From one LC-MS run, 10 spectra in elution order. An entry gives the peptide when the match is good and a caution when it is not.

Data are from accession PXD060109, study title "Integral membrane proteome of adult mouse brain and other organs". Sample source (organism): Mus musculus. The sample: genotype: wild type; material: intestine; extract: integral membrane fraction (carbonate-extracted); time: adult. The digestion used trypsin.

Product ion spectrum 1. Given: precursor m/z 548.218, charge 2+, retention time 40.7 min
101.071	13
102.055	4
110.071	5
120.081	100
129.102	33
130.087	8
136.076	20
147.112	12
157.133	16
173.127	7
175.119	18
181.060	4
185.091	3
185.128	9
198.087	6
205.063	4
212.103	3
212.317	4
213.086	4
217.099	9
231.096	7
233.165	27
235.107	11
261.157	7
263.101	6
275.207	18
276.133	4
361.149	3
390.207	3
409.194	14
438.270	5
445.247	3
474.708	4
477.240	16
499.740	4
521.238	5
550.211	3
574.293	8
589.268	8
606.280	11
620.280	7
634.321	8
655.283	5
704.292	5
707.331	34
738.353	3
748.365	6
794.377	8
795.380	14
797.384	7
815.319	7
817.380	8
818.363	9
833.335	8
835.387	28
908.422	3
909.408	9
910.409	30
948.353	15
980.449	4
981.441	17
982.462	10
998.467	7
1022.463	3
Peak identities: 102.055 = imm(E) | 120.081 = imm(F) | 129.102 = y1-H2O+ | 130.087 = y1-NH3+ | 136.076 = imm(Y) | 147.112 = y1+ | 235.107 = a2+ | 263.101 = b2+ | 275.207 = y2+ | 438.270 = y3+ | 589.268 = y4+ | 704.292 = y5+ | 815.319 = y6-H2O+ | 833.335 = y6+ | 948.353 = y7+
Possible sequences:
  FDEDC[+47.9847]YKK | 90%
Mods: trioxidation on C5

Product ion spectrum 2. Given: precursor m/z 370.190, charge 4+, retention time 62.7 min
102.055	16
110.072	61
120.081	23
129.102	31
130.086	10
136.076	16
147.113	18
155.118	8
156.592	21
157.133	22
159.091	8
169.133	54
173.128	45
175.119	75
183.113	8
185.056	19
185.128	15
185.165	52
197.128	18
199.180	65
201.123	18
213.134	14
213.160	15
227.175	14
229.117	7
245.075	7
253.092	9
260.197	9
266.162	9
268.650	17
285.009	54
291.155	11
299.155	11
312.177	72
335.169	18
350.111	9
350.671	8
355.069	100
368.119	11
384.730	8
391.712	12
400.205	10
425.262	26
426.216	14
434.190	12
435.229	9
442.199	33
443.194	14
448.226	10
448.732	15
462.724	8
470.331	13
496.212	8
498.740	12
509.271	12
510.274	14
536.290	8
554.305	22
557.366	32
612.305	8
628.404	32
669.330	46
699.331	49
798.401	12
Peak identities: 102.055 = imm(E) | 110.072 = imm(H) | 156.592 = y2++ | 175.119 = y1+ | 213.134 = y3++ | 268.650 = y4-H2O++ | 312.177 = y2+ | 335.169 = y5++ | 350.111 = b3-H2O+ | 368.119 = b3+ | 391.712 = y6++ | 425.262 = y3+ | 435.229 = y7++ | 462.724 = b8++ | 496.212 = b4+ | 536.290 = y4-H2O+ | 554.305 = y4+ | 669.330 = y5+
Possible sequences:
  DDHKLSLDELHR | 99%
Mods: none
Termini: one end was not made by the enzyme

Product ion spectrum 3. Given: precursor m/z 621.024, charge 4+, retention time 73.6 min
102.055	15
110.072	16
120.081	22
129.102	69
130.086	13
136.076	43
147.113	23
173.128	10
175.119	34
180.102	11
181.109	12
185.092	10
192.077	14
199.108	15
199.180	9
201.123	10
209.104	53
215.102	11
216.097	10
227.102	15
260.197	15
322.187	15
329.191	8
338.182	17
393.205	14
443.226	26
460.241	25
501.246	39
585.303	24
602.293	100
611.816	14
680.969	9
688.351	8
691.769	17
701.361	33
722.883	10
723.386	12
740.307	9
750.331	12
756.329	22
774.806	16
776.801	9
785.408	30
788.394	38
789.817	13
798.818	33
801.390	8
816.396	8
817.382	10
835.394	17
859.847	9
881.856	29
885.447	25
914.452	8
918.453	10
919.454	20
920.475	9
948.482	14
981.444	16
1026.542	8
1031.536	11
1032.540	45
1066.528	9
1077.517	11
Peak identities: 102.055 = imm(E) | 136.076 = imm(Y) | 175.119 = y1+ | 216.097 = internal ASG | 338.182 = y2+ | 443.226 = y7++ | 501.246 = y3+ | 602.293 = y4+ | 701.361 = y5+ | 788.394 = y6+ | 789.817 = b16-H2O++ | 798.818 = b16++ | 881.856 = b18-H2O++ | 885.447 = y7+
Possible sequences:
  AT[+79.9663]PEASGSGEKVEGSEPSVTYYR | 35%
  ATPEAS[+79.9663]GSGEKVEGSEPSVTYYR | 25%
  ATPEASGS[+79.9663]GEKVEGSEPSVTYYR | 20%
  ATPEASGSGEKVEGS[+79.9663]EPSVTYYR | 10%
  none of these | 10%
The fragments leave the site open.

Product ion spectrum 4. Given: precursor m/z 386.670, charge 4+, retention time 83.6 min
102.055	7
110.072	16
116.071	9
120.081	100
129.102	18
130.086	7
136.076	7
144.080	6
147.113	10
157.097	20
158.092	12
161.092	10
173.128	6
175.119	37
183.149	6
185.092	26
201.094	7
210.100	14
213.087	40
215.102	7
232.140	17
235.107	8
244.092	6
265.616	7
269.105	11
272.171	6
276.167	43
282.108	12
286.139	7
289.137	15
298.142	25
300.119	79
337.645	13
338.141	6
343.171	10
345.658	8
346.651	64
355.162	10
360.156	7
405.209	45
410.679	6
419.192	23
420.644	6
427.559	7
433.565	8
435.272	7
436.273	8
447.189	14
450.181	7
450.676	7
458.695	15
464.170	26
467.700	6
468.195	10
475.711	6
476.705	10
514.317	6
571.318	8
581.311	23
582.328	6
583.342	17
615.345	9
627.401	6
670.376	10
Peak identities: 102.055 = imm(E) | 110.072 = imm(H) | 157.097 = a2+ | 158.092 = y1-NH3+ | 175.119 = y1+ | 185.092 = b2+ | 276.167 = y2+ | 282.108 = b3-H2O+ | 300.119 = b3+ | 405.209 = y3+ | 615.345 = y5+
Possible sequences:
  SPDC[+57.0215]THDN[+0.9840]PLETR selected as M+1 | 60%
  SPDC[+57.0215]THDNPLETR selected as M+2 | 30%
The 1 Da shift has two readings: isotope or deamidation.

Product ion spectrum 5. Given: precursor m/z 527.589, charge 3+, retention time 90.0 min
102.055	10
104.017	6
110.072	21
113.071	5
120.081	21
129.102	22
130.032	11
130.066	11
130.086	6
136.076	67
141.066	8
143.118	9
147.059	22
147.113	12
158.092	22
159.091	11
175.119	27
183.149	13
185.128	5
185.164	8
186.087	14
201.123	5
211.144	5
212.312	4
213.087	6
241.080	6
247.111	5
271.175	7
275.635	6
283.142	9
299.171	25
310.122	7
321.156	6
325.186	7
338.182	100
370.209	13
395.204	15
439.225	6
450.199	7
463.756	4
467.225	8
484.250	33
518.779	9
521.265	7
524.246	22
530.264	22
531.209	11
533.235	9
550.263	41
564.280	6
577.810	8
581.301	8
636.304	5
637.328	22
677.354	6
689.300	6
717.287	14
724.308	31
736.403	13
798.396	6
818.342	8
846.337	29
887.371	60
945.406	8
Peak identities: 136.076 = imm(Y) | 158.092 = a2+ | 175.119 = y1+ | 183.149 = internal PL-CO | 185.128 = internal AL | 186.087 = b2+ | 211.144 = internal PL | 213.087 = internal PD | 271.175 = a3+ | 275.635 = y4++ | 283.142 = internal ANP | 299.171 = b3+ | 321.156 = y2-NH3+ | 325.186 = internal NPL | 338.182 = y2+ | 370.209 = b4+ | 467.225 = b5-NH3+ | 484.250 = b5+ | 533.235 = y4-NH3+ | 550.263 = y4+ | 564.280 = b6-NH3+ | 581.301 = b6+ | 677.354 = b7-NH3+ | 724.308 = y5+ | 887.371 = y6+
Possible sequences:
  NALANPLYC[+71.0371]PDYR | 90%
Mods: propionamide on C9

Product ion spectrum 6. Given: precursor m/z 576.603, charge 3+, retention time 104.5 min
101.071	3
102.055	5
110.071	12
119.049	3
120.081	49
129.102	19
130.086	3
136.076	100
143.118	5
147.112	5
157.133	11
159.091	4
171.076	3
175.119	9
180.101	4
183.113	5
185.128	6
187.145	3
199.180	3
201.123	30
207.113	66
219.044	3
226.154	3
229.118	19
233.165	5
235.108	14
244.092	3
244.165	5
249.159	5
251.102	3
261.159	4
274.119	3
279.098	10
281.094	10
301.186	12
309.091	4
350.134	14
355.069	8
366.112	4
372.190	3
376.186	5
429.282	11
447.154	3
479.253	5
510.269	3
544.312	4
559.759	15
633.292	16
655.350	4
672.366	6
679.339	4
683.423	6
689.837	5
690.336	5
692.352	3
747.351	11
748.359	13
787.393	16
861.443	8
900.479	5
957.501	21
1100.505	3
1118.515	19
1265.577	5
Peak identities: no ion series assigned
Possible sequences: no peptide assigned

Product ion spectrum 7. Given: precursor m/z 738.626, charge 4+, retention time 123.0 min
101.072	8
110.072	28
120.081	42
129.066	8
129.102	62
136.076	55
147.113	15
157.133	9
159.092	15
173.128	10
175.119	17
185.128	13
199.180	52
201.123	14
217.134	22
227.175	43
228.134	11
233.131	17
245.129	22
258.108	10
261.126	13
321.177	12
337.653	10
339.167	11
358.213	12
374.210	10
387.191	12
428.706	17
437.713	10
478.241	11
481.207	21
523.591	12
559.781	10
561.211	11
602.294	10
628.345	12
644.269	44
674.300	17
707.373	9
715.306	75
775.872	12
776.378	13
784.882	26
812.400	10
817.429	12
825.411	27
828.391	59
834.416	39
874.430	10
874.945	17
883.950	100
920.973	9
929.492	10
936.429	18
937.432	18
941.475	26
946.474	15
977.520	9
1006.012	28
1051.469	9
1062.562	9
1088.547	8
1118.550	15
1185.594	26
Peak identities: 101.072 = internal AG-CO | 110.072 = imm(H) | 120.081 = imm(F) | 129.066 = internal AG | 129.102 = y1-H2O+ | 136.076 = imm(Y) | 147.113 = y1+ | 157.133 = internal LA-CO | 173.128 = internal VT-CO | 185.128 = internal LA | 199.180 = internal LL-CO | 201.123 = internal VT | 217.134 = internal PF-CO | 227.175 = internal LL | 245.129 = internal PF | 321.177 = y3+ | 337.653 = b6++ | 358.213 = internal PFL | 387.191 = b7++ | 428.706 = b8-H2O++ | 437.713 = b8++ | 478.241 = b9-H2O++ | 481.207 = y4+ | 523.591 = b16+++ | 561.211 = b5+ | 644.269 = y5+ | 674.300 = b6+ | 715.306 = y6+ | 775.872 = b16-H2O++ | 776.378 = b16-H2O++ 13C | 784.882 = b16++ | 825.411 = b17-H2O++ | 828.391 = y7+ | 834.416 = b17++ | 874.945 = b18-H2O++ | 883.950 = b18++ | 941.475 = y8+ | 1006.012 = b20++ | 1062.562 = b21++ | 1088.547 = y9+ | 1185.594 = y10+
Possible sequences:
  N[+0.9840]NHGHIVTVASAAGHTVVPFLLAYC[+57.0215]SSK | 70%
  NN[+0.9840]HGHIVTVASAAGHTVVPFLLAYC[+57.0215]SSK | 30%
The fragments leave the site open.

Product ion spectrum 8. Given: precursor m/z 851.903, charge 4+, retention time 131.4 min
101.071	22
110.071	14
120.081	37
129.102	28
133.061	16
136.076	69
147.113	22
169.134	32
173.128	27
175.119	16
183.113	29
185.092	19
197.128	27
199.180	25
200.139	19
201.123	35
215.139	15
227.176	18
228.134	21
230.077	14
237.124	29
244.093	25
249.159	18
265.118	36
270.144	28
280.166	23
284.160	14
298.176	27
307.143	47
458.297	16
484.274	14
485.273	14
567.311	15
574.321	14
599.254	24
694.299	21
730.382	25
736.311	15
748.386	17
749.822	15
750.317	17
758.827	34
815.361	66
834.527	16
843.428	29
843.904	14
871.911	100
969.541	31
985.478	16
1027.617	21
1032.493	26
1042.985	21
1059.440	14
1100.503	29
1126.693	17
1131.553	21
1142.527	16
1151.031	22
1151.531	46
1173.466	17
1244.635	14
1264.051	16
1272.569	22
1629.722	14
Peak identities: 101.071 = imm(Q) | 110.071 = imm(H) | 129.102 = y1-H2O+ | 136.076 = imm(Y) | 147.113 = y1+ | 169.134 = internal PV-CO | 173.128 = a2+ | 183.113 = b2-H2O+ | 185.092 = internal SP | 197.128 = internal PV | 199.180 = internal II-CO | 200.139 = internal NI-CO | 201.123 = b2+ | 215.139 = internal TL | 227.176 = internal II | 228.134 = internal NI | 230.077 = internal DN | 237.124 = internal TY-CO | 244.093 = internal DQ | 265.118 = internal TY | 270.144 = b3-H2O+ | 280.166 = internal PVT-H2O | 284.160 = internal SPV | 298.176 = internal PVT | 307.143 = y2+ | 484.274 = b5+ | 567.311 = b6-H2O+ | 574.321 = internal PVTYI | 599.254 = y4+ | 694.299 = y10++ | 730.382 = b7-H2O+ | 736.311 = y5+ | 748.386 = b7+ | 749.822 = y11-H2O++ | 750.317 = y11-NH3++ | 758.827 = y11++ | 815.361 = y12++ | 871.911 = y13++ | 985.478 = y15++ | 1042.985 = y16++ | 1059.440 = y7+ | 1100.503 = y17++ | 1142.527 = y18-NH3++ | 1151.031 = y18++ | 1151.531 = y18++ 13C | 1173.466 = y8+ | 1264.051 = y20-NH3++ | 1272.569 = y20++ | 1629.722 = y12+
Possible sequences:
  LSSPVTYIDQTDDNIIIETLNH[+57.0215]EHYEC[+57.0215]K | 60%
  LSSPVTYIDQTDDNIIIETLNHE[+57.0215]HYEC[+57.0215]K | 5%
  LSSPVTYIDQTDDNIIIETLNHEH[+57.0215]YEC[+57.0215]K | 5%
  none of these | 30%
The fragments leave the site open.

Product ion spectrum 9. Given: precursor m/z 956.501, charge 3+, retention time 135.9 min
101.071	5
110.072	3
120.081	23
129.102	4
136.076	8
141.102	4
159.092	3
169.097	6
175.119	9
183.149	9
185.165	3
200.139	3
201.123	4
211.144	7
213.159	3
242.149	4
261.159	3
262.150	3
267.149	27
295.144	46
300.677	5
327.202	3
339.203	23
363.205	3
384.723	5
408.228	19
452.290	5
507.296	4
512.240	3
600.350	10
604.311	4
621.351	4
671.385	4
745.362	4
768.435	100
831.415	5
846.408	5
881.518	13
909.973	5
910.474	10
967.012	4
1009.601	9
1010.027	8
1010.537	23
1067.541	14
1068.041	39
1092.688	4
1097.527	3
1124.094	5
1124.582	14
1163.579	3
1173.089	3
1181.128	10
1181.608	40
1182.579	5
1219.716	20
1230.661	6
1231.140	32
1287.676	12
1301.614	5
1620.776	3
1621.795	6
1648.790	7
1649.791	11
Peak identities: no ion series assigned
Possible sequences: no reliable match

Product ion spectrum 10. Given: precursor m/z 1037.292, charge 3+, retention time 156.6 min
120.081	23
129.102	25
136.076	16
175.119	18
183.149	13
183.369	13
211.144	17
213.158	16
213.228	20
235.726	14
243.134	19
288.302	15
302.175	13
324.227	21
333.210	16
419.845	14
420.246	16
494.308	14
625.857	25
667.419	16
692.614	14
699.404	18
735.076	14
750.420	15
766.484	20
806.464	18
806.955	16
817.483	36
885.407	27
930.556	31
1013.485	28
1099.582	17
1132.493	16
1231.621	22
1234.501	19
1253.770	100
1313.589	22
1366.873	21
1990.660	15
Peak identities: 120.081 = imm(F) | 129.102 = y1-H2O+ | 324.227 = internal LLP | 333.210 = y3+ | 420.246 = y4+ | 667.419 = b7+ | 766.484 = b8+ | 817.483 = y8+ | 930.556 = y9+ | 1253.770 = y12+ | 1366.873 = y13+
Possible sequences:
  LGLVNGIVTAGSSVFTILLPLLLGNLISSVK selected as M+1 | 90%
Mods: none